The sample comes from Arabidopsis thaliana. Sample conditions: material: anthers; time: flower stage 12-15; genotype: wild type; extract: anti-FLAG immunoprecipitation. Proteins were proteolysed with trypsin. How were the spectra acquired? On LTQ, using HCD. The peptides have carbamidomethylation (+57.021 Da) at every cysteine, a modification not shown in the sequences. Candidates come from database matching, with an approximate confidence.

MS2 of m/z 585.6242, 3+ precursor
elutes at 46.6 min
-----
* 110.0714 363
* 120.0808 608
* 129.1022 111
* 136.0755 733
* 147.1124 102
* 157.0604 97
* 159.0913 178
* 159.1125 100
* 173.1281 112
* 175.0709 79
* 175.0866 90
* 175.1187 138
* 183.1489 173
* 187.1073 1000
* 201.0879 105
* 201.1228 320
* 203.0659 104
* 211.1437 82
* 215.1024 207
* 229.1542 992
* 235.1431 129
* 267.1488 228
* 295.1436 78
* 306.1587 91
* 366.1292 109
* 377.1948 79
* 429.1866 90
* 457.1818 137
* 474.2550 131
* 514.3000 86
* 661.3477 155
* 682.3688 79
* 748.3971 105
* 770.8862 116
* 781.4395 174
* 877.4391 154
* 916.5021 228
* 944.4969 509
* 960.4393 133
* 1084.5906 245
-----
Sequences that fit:
- DVDGFHPLNVGNLAMR (prob. 90%)
Mods: none; Chemical formula: C76H119N23O23S; Calculated mass: 1753.8570 Da
Marked peaks: 110.0714 is immonium H, 120.0808 is immonium F, 175.1187 is y_1, 187.1073 is a_2, 215.1024 is b_2, 306.1587 is y_2, 377.1948 is y_3, 457.1818 is int(DGFH), 661.3477 is y_6, 770.8862 is y_14++, 1084.5906 is y_10